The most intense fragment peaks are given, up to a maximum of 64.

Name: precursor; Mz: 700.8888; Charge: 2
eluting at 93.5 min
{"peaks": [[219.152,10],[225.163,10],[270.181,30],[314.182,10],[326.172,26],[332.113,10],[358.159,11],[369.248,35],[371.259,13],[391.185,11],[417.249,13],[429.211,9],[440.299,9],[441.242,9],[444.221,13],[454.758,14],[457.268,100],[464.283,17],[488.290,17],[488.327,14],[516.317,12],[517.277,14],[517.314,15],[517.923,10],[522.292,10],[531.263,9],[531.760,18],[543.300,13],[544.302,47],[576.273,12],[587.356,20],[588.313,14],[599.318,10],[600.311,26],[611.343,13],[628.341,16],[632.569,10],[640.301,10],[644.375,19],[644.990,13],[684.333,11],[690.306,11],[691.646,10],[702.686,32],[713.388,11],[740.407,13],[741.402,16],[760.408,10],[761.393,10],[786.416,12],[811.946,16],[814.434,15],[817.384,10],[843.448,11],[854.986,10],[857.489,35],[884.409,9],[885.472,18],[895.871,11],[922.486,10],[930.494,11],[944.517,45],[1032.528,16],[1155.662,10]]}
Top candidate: GLVVFAGNVSPIDI, 99%
Modified residues: none | Molecular formula: C65H105N15O19 | Error: -5.8 ppm | Intensity explained: 45% | Bonds covered: 7 of 13 | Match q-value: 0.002 | Order not fixed by the main ion series: G1-V3, N8-V9, P11-I14
Ions assigned:
270.181: b3
326.172: int PID
369.248: b4
417.249: int VVFA
457.268: y4
488.327: a5
516.317: b5
544.302: y5
587.356: b6
644.375: b7
740.407: b8-H2O
741.402: b8-NH3
814.434: y8
857.489: b9
885.472: y9
944.517: b10
1032.528: y10

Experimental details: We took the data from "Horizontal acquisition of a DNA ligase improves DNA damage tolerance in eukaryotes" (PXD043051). The material is from Adineta vaga. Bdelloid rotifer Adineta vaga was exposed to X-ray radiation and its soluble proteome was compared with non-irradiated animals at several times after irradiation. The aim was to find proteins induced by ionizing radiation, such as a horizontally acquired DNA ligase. The protease here was trypsin. Instrument used: timsTOF Pro.